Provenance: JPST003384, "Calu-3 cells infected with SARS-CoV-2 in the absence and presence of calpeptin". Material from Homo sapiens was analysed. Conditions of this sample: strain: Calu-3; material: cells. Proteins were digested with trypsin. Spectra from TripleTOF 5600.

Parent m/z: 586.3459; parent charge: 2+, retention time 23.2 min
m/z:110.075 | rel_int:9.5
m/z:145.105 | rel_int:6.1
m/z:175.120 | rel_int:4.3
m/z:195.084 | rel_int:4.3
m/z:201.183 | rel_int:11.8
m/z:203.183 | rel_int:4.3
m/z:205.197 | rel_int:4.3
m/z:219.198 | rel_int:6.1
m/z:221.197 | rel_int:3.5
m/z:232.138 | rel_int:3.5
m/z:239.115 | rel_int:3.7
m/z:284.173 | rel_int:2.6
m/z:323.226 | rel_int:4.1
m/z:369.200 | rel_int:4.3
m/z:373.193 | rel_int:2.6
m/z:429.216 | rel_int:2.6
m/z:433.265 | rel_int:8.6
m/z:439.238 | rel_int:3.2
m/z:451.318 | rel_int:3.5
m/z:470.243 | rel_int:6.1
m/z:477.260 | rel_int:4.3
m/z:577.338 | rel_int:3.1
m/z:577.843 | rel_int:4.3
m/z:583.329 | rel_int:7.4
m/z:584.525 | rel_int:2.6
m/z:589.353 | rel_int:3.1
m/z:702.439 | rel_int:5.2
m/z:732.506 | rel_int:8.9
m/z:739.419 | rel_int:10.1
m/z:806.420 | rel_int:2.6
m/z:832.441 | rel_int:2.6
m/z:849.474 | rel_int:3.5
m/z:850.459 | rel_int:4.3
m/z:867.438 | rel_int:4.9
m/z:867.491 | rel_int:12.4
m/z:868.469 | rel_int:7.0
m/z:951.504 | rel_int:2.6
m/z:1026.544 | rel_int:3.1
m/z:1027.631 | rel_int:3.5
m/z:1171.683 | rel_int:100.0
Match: [iTRAQ8plex]-QGVLTHGR
Conf.: confident
Modified residues: an iTRAQ 8-plex tag on the N-terminus
Precursor error: -0.3 ppm
Cleavages seen: 6 of 7
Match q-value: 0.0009
Measured neutral mass: 1170.677 Da
Order not fixed by the main ion series: G2-V3
Explained peaks:
y1	175.120
y2	232.138
y3	369.200
b1	433.265
y4	470.243
prec-H2O++	577.338
prec-NH3++	577.843
y5	583.329
b3	589.353
b4	702.439
y7	739.419
prec	1171.683